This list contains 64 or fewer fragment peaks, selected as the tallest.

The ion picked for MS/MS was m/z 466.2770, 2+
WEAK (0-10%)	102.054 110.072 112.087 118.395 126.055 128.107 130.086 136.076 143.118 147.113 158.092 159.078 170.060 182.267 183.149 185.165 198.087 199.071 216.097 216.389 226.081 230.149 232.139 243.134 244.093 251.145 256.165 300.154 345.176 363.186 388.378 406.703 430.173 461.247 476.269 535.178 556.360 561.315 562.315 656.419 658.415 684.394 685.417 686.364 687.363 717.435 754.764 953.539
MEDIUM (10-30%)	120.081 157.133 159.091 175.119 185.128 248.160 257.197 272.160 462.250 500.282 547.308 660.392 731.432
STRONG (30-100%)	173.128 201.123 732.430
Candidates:
- SLAIALDTK | 0.99
Mods: none | Chemical formula: C41H74N10O14 | Precursor mass error: +0.9 ppm | Residues whose order the peaks leave open: S1-L2
Peak annotations: 130.086 is y1-NH3 | 147.113 is y1 | 157.133 is int LA-CO | 173.128 is a2 | 185.128 is int LA | 201.123 is b2 | 230.149 is y2-H2O | 248.160 is y2 | 256.165 is int AIA | 272.160 is b3 | 300.154 is int ALD | 345.176 is y3-H2O | 363.186 is y3 | 476.269 is y4 | 547.308 is y5 | 660.392 is y6 | 684.394 is b7 | 731.432 is y7

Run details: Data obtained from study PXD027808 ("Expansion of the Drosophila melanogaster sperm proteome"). The material is from Drosophila melanogaster. Sample details: strain: w1118; material: sperm from seminal vesicles; time: 7 days old; medium: cornmeal medium. Digestion of the proteins employed trypsin. Acquired on Q Exactive.